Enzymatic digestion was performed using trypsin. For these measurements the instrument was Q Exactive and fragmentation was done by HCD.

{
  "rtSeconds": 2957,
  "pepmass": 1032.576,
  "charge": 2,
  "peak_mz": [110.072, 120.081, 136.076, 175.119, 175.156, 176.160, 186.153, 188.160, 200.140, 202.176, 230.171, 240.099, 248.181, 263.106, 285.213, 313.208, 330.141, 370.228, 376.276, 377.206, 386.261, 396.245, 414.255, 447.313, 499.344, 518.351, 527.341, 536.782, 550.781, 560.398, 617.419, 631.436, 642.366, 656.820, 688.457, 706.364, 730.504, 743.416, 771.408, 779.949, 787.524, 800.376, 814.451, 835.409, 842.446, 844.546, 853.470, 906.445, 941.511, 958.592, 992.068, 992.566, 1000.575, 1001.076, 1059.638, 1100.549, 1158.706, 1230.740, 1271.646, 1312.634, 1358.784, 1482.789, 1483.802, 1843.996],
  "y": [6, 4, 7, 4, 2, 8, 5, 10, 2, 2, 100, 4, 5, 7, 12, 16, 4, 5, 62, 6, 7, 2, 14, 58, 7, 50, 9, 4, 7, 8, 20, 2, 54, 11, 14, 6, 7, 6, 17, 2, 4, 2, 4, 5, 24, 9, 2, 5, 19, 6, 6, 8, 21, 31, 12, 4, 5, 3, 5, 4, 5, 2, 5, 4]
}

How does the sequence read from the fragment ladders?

The precursor, m/z 1032.576 with charge state 2+, has neutral mass 2063.137 Da.

y ladder, read from the C-terminal end, beginning with water plus a proton (19.018):
y1 376.276: +357.258 = K(+229.16)
y2 447.313: +71.037 = A
y3 518.351: +71.038 = A
y4 617.419: +99.068 = V
y5 730.504: +113.085 = L/I
y6 844.546: +114.042 = N
y7 958.592: +114.046 = N
y8 1059.638: +101.046 = T
y9 1158.706: +99.068 = V
y11 1358.784: +200.078 = a gap that may be A + E (this step gives no order)
Last y ion to whole peptide (MH+): 705.36 = a gap that this step does not resolve

The b ions, taken from the N-terminus, build up from a proton (1.007):
b1 377.206: +376.199 = M(+15.99) with the terminal +229.16
b(n) 706.364: +329.158 = a gap that this step does not resolve
b(n) 835.409: +129.045 = E
b(n) 906.445: +71.036 = A

Sequence with mass gaps: [TMT6plex]-M[Oxidation]<gap 329.158>EAVTNNLVAAK[TMT6plex]. Read L as L or I.

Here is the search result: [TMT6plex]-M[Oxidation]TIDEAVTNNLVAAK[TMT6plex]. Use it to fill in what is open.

The gap of 329.158 is TID, calculated 329.159.
The peptide's calculated mass is 2063.134 Da.

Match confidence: confident, 99%
Peak annotations: 230.171 whole tag, 330.141 internal-TNN, 376.276 y1, 377.206 b1, 414.255 b2-CH4SO, 447.313 y2, 518.351 y3, 527.341 b3-CH4SO, 617.419 y4, 642.366 b4-CH4SO, 706.364 b4, 730.504 y5, 771.408 b5-CH4SO, 835.409 b5, 842.446 b6-CH4SO, 844.546 y6, 906.445 b6, 941.511 b7-CH4SO, 958.592 y7, 1000.575 precursor-CH4SO++, 1001.076 precursor-CH4SO++ isotope, 1059.638 y8, 1158.706 y9, 1358.784 y11